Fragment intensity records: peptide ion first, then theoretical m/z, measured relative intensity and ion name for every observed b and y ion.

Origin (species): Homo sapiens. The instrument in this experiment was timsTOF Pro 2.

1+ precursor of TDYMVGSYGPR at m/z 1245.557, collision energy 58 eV
272.17 901 y2
380.15 999 b3
492.26 196 y4
511.19 450 b4
579.29 568 y5
610.25 783 b5
636.31 490 y6
667.28 764 b6
917.37 588 b8
1029.48 842 y9

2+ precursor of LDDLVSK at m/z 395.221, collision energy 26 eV
229.12 233 b2
234.14 572 y2
333.21 475 y3
344.15 941 b3
446.30 242 y4
457.23 223 b4
561.32 441 y5
676.35 999 y6

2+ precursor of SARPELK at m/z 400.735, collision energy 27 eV
260.20 176 y2
315.18 219 b3
389.24 199 y3
412.23 121 b4
486.29 141 y4
541.27 999 b5
642.39 29 y5
654.36 245 b6

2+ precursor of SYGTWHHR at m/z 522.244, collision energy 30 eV
251.10 384 b2
308.12 216 b3
312.18 224 y2
449.24 503 y3
595.25 88 b5
635.32 999 y4
732.31 160 b6
736.36 192 y5
793.39 783 y6
869.37 168 b7
956.45 256 y7

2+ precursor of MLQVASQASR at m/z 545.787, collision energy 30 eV
245.13 153 b2
262.15 74 y2
333.19 52 y3
373.19 310 b3
461.25 110 y4
472.26 57 b4
543.30 172 b5
548.28 575 y5
619.32 999 y6
630.33 57 b6
718.38 782 y7
758.39 50 b7
829.42 141 b8
846.44 379 y8
959.53 107 y9

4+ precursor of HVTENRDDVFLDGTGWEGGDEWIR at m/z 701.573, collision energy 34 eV
288.20 330 y2
338.18 480 b3
359.68 629 y5++
467.22 270 b4
474.28 659 y3
481.22 220 y8++
484.22 679 b8++
533.75 470 b9++
581.27 240 b5
603.32 100 y4
607.28 999 b10++
663.83 509 b11++
718.35 480 y5
721.34 739 b12++
739.32 260 y13++
749.85 649 b13++
775.37 509 y6
800.37 500 b14++
828.88 270 b15++
832.39 679 y7
921.92 230 b16++
961.44 490 y8
976.44 220 y17++
1147.52 350 y9
1165.50 230 b21++
1213.56 380 b10